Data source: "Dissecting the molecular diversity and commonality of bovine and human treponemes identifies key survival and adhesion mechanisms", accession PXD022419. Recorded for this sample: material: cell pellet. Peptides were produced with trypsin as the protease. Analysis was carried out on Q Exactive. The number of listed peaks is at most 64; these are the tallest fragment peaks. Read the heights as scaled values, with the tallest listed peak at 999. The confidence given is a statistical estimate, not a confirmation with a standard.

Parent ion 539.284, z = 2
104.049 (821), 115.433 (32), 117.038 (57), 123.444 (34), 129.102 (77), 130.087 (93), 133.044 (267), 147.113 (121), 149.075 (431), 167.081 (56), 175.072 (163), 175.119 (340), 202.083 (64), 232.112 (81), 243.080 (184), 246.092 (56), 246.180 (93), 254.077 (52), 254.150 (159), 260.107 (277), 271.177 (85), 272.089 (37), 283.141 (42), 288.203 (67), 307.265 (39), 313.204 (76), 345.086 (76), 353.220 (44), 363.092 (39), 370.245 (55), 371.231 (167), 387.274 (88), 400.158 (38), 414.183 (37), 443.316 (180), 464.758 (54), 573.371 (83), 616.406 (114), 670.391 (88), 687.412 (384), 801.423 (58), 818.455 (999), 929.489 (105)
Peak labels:
y1: 175.119
internal-NS: 202.083
a2: 232.112
b2-17: 243.080
internal-MN: 246.092
b2: 260.107
y2-17: 271.177
y2: 288.203
y3-17: 370.245
y3: 387.274
y8-18^2+: 464.758
y5: 573.371
y6-17: 670.391
y6: 687.412
y7-17: 801.423
y7: 818.455
y8-17: 929.489
Sequences that fit: {"MQMNSVVIR": "99%"}
Mods: none
Monoisotopic mass: 1076.5471 Da
Intensity explained: 48%
Cleavages seen: 6 of 8
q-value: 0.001
From protein: VOC domain-containing protein (HMPREF9195_01523, A0AA87NQT1)
Protein positions: 1-9
Order not fixed by the main ion series: M1-Q2, S5-V6